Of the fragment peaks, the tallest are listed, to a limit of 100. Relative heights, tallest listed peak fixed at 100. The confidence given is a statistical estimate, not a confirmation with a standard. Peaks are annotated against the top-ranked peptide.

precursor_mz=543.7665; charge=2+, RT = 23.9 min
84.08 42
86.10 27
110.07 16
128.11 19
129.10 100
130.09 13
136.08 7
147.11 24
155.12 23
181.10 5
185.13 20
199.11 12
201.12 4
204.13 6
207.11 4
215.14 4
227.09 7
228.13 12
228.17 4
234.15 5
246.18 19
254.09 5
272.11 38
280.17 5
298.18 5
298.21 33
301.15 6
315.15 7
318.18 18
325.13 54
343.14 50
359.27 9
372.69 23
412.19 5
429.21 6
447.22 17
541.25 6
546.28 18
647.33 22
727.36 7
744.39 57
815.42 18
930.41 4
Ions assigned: 147.11 y1; 204.13 y2; 318.18 y3; 447.22 y4; 546.28 y5; 647.33 y6; 744.39 y7; 372.69 y7++; 815.42 y8; 272.11 b2; 343.14 b3; 129.10 y1-H2O; 130.09 y1-NH3; 301.15 y3-NH3; 429.21 y4-H2O; 727.36 y7-NH3; 254.09 b2-H2O; 325.13 b3-H2O; 315.15 a3; 181.10 internal PT-H2O; 199.11 internal PT; 201.12 internal TV; 280.17 internal PTV-H2O; 298.18 internal PTV; 84.08 imm K-NH3
What it could be:
#1 C(pyrocam)KAPTVENGK (moderate)
Precursor neutral mass: 1085.518 Da

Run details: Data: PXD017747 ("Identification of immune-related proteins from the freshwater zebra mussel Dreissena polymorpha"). In terms of species, the sample is from Dreissena polymorpha. Protease: trypsin. These spectra were measured on Q Exactive HF.